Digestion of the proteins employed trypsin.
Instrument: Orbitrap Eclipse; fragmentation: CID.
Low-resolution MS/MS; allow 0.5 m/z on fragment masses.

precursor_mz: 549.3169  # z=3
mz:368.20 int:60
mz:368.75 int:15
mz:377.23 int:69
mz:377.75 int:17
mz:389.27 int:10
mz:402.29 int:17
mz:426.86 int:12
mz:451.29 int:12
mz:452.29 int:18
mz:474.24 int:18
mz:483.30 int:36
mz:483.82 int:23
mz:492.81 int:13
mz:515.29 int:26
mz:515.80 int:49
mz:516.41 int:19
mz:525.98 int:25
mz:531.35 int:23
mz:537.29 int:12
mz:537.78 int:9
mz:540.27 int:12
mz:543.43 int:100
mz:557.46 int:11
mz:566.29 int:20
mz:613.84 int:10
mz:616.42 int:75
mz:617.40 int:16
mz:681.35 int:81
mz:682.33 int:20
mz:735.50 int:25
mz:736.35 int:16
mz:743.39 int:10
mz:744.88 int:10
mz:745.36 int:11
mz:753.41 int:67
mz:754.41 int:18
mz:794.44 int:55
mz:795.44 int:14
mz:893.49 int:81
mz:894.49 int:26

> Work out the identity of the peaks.
402.29: y3 +VQR | 515.29: y4 +L | 616.42: y5 +T | 753.41: y6 +H | 377.23: y6^2 | 426.86: y7^2 +V | 483.30: y8^2 +L | 681.35: b4 | 794.44: b5 +L | 893.49: b6 +V | 515.80: b7^2 +H | 557.46: b8-H2O^2 | 613.84: b9-H2O^2 | 566.29: b3 or b8^2 | 543.43: parent-H2O^3 | 617.40: y5+i | 682.33: b4+i | 754.41: y6+i | 795.44: b5+i | 894.49: b6+i

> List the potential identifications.
(+304.21)-GFGDLVHTLVQR
Probability correct: 0.99

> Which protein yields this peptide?
4-hydroxyphenylpyruvate dioxygenase (KY5_7437c, A0A291QLY4), residues 130 to 141.

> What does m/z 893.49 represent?
Peak at m/z 893.49, assigned b6: the first 6 residues (GFGDLV), charge 1+.